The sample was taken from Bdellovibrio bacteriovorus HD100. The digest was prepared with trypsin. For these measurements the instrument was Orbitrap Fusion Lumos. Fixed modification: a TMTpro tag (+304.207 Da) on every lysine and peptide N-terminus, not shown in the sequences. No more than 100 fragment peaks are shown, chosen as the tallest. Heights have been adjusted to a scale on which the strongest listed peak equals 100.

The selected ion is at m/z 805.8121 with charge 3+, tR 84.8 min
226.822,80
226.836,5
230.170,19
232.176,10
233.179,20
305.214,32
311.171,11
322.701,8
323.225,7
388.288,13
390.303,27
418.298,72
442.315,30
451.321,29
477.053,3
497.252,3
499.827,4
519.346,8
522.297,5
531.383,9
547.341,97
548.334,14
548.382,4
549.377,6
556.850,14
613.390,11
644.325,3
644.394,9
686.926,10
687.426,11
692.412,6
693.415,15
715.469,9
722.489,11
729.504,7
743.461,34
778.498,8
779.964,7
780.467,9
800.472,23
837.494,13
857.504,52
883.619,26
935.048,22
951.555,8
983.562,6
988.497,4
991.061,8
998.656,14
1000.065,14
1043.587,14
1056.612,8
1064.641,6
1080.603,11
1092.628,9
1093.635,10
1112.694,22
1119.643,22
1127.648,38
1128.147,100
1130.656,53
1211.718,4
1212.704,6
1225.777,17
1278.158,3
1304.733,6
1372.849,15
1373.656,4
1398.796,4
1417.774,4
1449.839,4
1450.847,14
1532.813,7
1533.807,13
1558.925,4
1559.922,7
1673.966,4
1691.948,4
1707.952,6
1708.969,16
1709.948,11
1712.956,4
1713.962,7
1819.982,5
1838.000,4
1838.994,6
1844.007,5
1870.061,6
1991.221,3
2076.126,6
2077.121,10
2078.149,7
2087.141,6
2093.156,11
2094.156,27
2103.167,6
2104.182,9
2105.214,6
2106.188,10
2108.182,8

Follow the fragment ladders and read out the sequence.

For the precursor at m/z 805.8121 in charge state 3+, the neutral mass is 2414.414 Da.

Take water plus a proton (19.018) as the start and read the y series from the C-terminus:
y1 451.321: +432.303 = K(+304.21)
y2 883.619: +432.298 = K(+304.21)
y3 998.656: +115.037 = D
y4 1112.694: +114.038 = N
y5 1225.777: +113.083 = L/I
y6 1372.849: +147.072 = F
y7 1558.925: +186.076 = W
Difference between MH+ and the last y ion: 856.50 = an open gap

The b series is read from the N-terminus and starts from a proton (1.007):
b1 418.298: +417.291 = L/I with the terminal +304.21
b2 547.341: +129.043 = E
b3 644.394: +97.053 = P
b4 743.461: +99.067 = V
b5 857.504: +114.043 = N
b6 1043.587: +186.083 = W
b ion 1417.774: +374.187 = an open gap
b ion 1532.813: +115.039 = D
Remainder from the last b ion to MH+ minus water: 864.60 = a gap consistent with K(+304.21) + K(+304.21)

Assigned peptide IEPVNWFLNDKK, theoretical mass 2414.414 Da. Note that the steps do not separate L from I.

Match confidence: 99%
Fragment annotation: b2 = 547.341, b1 = 418.298, b5 = 857.504, b4 = 743.461, cleaved tag = 305.214, y2 2+ = 442.315, y1 = 451.321, a1 = 390.303, y2 = 883.619, y10 2+ = 935.048, y4 = 1112.694, y5 = 1225.777, y6 = 1372.849, y4 2+ = 556.850, b6 = 1043.587, y4-NH3 2+ = 548.334, y3 = 998.656, internal-PVN = 311.171, y6 2+ iso1 = 687.426, y5 2+ = 613.390, y6 2+ = 686.926, a4 = 715.469, b3 = 644.394, y7 2+ iso1 = 780.467, y11-NH3 2+ = 991.061, a2 = 519.346, y7 iso1 = 1559.922, y7 2+ = 779.964, b10 = 1532.813, y7 = 1558.925, y3 2+ = 499.827, b9 = 1417.774, internal-PVNW = 497.252